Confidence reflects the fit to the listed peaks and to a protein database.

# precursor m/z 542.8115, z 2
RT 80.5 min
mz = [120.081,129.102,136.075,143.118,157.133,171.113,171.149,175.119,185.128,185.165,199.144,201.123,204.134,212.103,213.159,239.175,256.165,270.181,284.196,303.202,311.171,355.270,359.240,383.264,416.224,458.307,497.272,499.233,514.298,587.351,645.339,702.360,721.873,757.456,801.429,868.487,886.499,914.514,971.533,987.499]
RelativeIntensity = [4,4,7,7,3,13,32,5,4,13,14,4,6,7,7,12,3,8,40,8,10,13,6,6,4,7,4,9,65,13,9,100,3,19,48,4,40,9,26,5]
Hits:
1. IGLVGMPNVGK - almost certain, 99%
Modifications: none; Backbone bonds with an ion: 8 of 10; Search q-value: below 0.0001; Protein match: Obg-like ATPase 1 (CHLRE_02g104900v5, A8I495); Position in protein: 24-34; Protein's organism: Chlamydomonas reinhardtii; Neutral mass: 1083.608 Da; Stretches of unproven order: P7-N8, G10-K11
Ions assigned:
204.134 y2
303.202 y3
514.298 y5
645.339 y6
702.360 y7
801.429 y8
914.514 y9
971.533 y10
171.113 b2
284.196 b3
383.264 b4
129.102 y1-H2O
497.272 y5-NH3
143.118 a2
355.270 a4
185.165 internal LV-CO
212.103 internal PN
213.159 internal LV
270.181 internal GLV
311.171 internal PNV

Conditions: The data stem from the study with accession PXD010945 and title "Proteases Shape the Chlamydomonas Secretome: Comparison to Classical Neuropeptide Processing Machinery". Sample species: Chlamydomonas reinhardtii. Sample conditions: material: soluble secretome of mating gametes; extract: SDS-PAGE gel slice, tryptic digest. Peptides were generated by digestion with trypsin. Acquired on Orbitrap Fusion.